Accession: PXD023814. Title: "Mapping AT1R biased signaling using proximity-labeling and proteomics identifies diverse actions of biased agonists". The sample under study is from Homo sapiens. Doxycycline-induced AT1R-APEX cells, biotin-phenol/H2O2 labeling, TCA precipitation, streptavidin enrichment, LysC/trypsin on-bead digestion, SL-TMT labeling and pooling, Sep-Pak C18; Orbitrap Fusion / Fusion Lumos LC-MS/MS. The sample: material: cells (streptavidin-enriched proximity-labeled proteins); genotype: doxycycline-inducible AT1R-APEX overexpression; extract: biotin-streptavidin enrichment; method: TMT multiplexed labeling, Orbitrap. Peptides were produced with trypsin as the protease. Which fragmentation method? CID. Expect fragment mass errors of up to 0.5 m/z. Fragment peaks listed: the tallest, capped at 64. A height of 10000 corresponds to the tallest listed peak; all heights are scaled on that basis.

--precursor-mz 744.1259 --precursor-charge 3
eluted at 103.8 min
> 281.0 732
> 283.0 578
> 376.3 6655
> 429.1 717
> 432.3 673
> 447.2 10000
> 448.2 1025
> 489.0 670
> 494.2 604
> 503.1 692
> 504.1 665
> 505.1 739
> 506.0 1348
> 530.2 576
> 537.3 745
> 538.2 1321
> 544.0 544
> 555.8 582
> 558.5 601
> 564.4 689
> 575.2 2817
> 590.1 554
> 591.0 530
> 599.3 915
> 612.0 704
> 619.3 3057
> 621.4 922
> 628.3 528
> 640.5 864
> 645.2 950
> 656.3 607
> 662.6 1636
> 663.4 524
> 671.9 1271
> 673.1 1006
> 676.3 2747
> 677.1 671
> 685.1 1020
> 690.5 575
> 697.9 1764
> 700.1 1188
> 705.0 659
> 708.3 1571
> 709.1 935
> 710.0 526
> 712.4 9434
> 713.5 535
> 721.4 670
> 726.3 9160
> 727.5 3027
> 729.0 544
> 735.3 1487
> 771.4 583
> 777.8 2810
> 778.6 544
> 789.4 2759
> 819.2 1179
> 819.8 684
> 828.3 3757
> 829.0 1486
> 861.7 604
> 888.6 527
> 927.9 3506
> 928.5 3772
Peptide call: (tmt)-LAVNVMGTLLTVLTQAK(tmt)
Probability: 90%
Alternative assignments: none
Calculated monoisotopic mass: 2229.3536 Da
Precursor mass error: +1.0 ppm
Share of listed intensity explained: 58%
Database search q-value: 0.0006
Observed mass: 2229.356 Da
Order not fixed by the main ion series: L1-V5, M6-L10
Matched peaks:
> 281.0 732 ?
> 283.0 578 ?
> 376.3 6655 y1
> 429.1 717 ?
> 432.3 673 ?
> 447.2 10000 y2
> 448.2 1025 y2 isotope
> 489.0 670 ?
> 494.2 604 ?
> 503.1 692 ?
> 504.1 665 ?
> 505.1 739 ?
> 506.0 1348 ?
> 530.2 576 ?
> 537.3 745 ?
> 538.2 1321 ?
> 544.0 544 ?
> 555.8 582 ?
> 558.5 601 ?
> 564.4 689 ?
> 575.2 2817 y3
> 590.1 554 ?
> 591.0 530 ?
> 599.3 915 a4 or y9-H2O++
> 612.0 704 ?
> 619.3 3057 ?
> 621.4 922 b10++
> 628.3 528 ?
> 640.5 864 ?
> 645.2 950 ?
> 656.3 607 ?
> 662.6 1636 ?
> 663.4 524 ?
> 671.9 1271 b11++
> 673.1 1006 ?
> 676.3 2747 y4
> 677.1 671 ?
> 685.1 1020 ?
> 690.5 575 ?
> 697.9 1764 ?
> 700.1 1188 ?
> 705.0 659 ?
> 708.3 1571 b5-H2O
> 709.1 935 b5-H2O isotope
> 710.0 526 ?
> 712.4 9434 b12-H2O++
> 713.5 535 ?
> 721.4 670 b12++
> 726.3 9160 b5
> 727.5 3027 ?
> 729.0 544 ?
> 735.3 1487 ?
> 771.4 583 y5-H2O
> 777.8 2810 b13++
> 778.6 544 ?
> 789.4 2759 y5
> 819.2 1179 ?
> 819.8 684 ?
> 828.3 3757 b14++
> 829.0 1486 ?
> 861.7 604 ?
> 888.6 527 ?
> 927.9 3506 ?
> 928.5 3772 b16++